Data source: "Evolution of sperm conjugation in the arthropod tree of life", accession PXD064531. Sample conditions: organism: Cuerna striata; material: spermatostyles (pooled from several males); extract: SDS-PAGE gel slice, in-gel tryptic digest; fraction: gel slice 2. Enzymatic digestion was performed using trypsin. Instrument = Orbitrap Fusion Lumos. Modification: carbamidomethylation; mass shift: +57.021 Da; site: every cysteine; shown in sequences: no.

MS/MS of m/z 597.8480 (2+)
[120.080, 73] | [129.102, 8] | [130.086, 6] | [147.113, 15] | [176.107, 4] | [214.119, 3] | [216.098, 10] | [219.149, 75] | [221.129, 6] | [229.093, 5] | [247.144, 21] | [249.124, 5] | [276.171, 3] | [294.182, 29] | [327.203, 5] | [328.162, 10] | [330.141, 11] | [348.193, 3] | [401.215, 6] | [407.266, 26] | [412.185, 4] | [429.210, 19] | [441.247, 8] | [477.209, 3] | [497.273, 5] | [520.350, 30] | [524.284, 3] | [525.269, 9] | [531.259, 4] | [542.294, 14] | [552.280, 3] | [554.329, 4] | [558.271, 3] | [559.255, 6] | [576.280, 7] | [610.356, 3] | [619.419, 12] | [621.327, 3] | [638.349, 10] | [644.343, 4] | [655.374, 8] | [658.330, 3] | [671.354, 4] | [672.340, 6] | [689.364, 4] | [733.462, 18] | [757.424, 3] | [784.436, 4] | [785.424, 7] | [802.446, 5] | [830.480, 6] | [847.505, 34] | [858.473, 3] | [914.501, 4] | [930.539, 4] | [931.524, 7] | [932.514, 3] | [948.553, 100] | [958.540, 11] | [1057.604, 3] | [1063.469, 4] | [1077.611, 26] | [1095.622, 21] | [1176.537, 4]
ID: VFTNNVLLFK, probability 0.99
Modified residues: none
Calculated monoisotopic mass: 1193.6808 Da
Error: +0.5 ppm
Share of listed intensity explained: 80%
Protein: PLAT domain-containing protein (g.19233, A0A1B6GEY0)
Position in protein: 529-538
Observed mass: 1193.681 Da
Order not shown by the fragments: none
What each peak is:
147.113,y1
294.182,y2
407.266,y3
520.350,y4
619.419,y5
733.462,y6
847.505,y7
948.553,y8
1095.622,y9
247.144,b2
348.193,b3
576.280,b5
129.102,y1-H2O
130.086,y1-NH3
276.171,y2-H2O
830.480,y7-NH3
930.539,y8-H2O
931.524,y8-NH3
1077.611,y9-H2O
558.271,b5-H2O
559.255,b5-NH3
219.149,a2
214.119,internal-NV
216.098,internal-TN
221.129,internal-FT-CO
229.093,internal-NN
249.124,internal-FT
327.203,internal-NVL
328.162,internal-NNV
330.141,internal-TNN
429.210,internal-TNNV
441.247,internal-NNVL
477.209,internal-FTNN
120.080,imm(F)